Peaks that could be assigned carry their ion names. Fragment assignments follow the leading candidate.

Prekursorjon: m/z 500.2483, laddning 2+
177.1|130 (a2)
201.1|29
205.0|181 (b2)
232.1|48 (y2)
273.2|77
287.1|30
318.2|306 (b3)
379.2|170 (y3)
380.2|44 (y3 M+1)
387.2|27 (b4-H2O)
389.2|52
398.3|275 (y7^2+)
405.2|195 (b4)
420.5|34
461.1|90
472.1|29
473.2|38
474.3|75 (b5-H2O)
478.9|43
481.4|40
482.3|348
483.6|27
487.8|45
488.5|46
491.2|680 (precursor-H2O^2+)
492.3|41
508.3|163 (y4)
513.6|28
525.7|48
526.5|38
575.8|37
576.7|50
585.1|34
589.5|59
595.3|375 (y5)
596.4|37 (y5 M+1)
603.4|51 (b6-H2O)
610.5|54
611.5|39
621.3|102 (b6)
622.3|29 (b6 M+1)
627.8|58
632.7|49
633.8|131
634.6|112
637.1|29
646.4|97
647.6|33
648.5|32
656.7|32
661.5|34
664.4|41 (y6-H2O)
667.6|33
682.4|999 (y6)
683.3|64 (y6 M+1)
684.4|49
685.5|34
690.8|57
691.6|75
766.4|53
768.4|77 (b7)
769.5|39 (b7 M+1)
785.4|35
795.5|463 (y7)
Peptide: GFLSSEFGR (confident)
Calculated monoisotopic mass: 998.4821 Da; Explained intensity: 67%; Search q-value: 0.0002; Protein: CRISPR-associated negative autoregulator (CD630_24530, Q182E1); Protein positions: 139-147; Taxon: Clostridioides difficile; Stretches of unproven order: G1-F2, G8-R9

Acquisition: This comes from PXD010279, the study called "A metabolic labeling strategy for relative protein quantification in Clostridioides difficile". The sample analysed here came from Clostridioides difficile 630. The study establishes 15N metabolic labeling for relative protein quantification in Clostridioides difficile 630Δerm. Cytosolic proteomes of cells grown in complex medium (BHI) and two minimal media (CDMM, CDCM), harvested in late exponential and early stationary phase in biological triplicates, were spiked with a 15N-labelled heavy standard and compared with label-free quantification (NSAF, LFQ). Recorded for this sample: strain: 630Δerm; material: cells; extract: cytosolic protein fraction; medium: brain heart infusion (BHI) complex medium; time: late exponential phase; internal standard: 15N-labelled cells grown on 15N-CDCM. Protease: trypsin. Mass spectrometer: LTQ Orbitrap Velos. Fragmentation method: CID. MS2 resolution: low (0.5 m/z tolerance).